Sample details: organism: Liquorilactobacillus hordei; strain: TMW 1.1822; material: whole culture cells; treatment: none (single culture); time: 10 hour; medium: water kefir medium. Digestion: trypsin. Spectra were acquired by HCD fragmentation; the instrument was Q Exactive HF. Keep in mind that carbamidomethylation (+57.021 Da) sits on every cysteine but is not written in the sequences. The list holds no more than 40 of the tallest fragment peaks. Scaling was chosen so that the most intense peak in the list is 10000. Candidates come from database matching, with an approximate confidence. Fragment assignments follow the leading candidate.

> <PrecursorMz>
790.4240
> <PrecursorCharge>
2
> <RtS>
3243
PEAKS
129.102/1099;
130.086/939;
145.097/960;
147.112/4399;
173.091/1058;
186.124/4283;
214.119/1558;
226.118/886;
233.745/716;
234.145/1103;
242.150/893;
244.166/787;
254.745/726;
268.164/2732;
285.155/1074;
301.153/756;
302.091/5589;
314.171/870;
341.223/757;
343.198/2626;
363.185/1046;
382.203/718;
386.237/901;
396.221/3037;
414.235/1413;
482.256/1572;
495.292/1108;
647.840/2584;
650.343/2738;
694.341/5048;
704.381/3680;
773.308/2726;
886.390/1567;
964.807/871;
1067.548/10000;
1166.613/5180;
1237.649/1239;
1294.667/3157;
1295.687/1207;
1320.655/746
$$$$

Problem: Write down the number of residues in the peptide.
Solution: The peptide has 15 residues.

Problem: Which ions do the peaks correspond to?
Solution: y1+ +K = 147.112; y9+ = 1067.548; y10+ +V = 1166.613; y11+ +A = 1237.649; y12+ +G = 1294.667; y12++ = 647.840; y13++ +I = 704.381; b2+ +AT = 173.091; b4+ +IG = 343.198; b5+ +A = 414.235; b13+ = 1320.655; y1-H2O+ = 129.102; y1-NH3+ = 130.086; b3-H2O+ = 268.164; b5-H2O+ = 396.221; b6-H2O+ = 495.292; a2+ = 145.097; a5+ = 386.237; internal IGA = 242.150; internal GAVG = 285.155

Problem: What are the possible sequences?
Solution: ATIGAVGNEQHELIK - near certain

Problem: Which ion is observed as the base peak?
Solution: At m/z 1067.548: y9+, corresponding to the last 9 residues (GNEQHELIK), charge 1+.

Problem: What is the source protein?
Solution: Large ribosomal subunit protein uL2 (rplB, A0A3S6QN24, Liquorilactobacillus hordei), residues 190 to 204.

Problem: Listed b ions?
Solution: b2, b4, b5 and b13.

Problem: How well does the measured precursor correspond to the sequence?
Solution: Using the theoretical m/z of 790.4256, one obtains an error of -2.0 ppm.